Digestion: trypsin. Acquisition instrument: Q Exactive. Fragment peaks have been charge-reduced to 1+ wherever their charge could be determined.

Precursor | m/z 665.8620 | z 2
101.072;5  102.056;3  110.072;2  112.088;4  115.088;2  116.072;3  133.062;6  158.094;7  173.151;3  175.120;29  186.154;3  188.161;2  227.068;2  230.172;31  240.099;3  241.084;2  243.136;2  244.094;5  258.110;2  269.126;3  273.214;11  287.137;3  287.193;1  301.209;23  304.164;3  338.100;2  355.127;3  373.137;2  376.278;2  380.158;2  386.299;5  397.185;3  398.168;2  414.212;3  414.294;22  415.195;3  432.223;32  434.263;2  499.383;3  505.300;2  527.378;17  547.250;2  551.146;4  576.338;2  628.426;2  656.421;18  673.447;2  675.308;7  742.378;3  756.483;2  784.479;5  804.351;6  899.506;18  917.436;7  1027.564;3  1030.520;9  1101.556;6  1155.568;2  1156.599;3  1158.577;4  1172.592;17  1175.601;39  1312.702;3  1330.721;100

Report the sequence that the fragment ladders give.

Given a precursor m/z of 665.8620 and a charge of 2+, the neutral mass equals 1329.709 Da.

Series: y; read from: C-terminus; start: water plus a proton (19.018):
y1 175.120: +156.102 = R
y2 304.164: +129.044 = E
y3 432.223: +128.059 = Q
y4 547.250: +115.027 = D
y5 675.308: +128.058 = Q
y6 804.351: +129.043 = E
y7 917.436: +113.085 = L/I
y8 1030.520: +113.084 = L/I
The last y ion falls 300.20 short of MH+, which corresponds to A with the terminal +229.16

The b ions, taken from the N-terminus, build up from a proton (1.007):
b1 301.209: +300.202 = A with the terminal +229.16
b2 414.294: +113.085 = L/I
b3 527.378: +113.084 = L/I
b4 656.421: +129.043 = E
b5 784.479: +128.058 = Q
b6 899.506: +115.027 = D
b7 1027.564: +128.058 = Q
b8 1156.599: +129.035 = E
Difference between MH+ less water and the last b ion: 156.11 = R

Matched to (+229.16)-ALIEQDQER, 1329.709 Da calc. The masses do not tell L from I, so that choice is not read from the ladders.

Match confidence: 0.99
Peak identities: 101.072 -> imm(Q), 102.056 -> imm(E), 112.088 -> imm(R-NH3), 158.094 -> y1-NH3, 175.120 -> y1, 230.172 -> intact tag, 240.099 -> internal EQ-H2O, 243.136 -> internal IE, 244.094 -> internal QD, 258.110 -> internal EQ, 273.214 -> a1, 287.137 -> y2-NH3, 301.209 -> b1, 304.164 -> y2, 355.127 -> internal EQD-H2O, 373.137 -> internal EQD, 386.299 -> a2, 414.212 -> y3-H2O, 414.294 -> b2, 415.195 -> y3-NH3, 432.223 -> y3, 499.383 -> a3, 527.378 -> b3, 547.250 -> y4, 628.426 -> a4, 656.421 -> b4, 675.308 -> y5, 756.483 -> a5, 784.479 -> b5, 804.351 -> y6, 899.506 -> b6, 917.436 -> y7, 1027.564 -> b7, 1030.520 -> y8, 1156.599 -> b8, 1330.721 -> precursor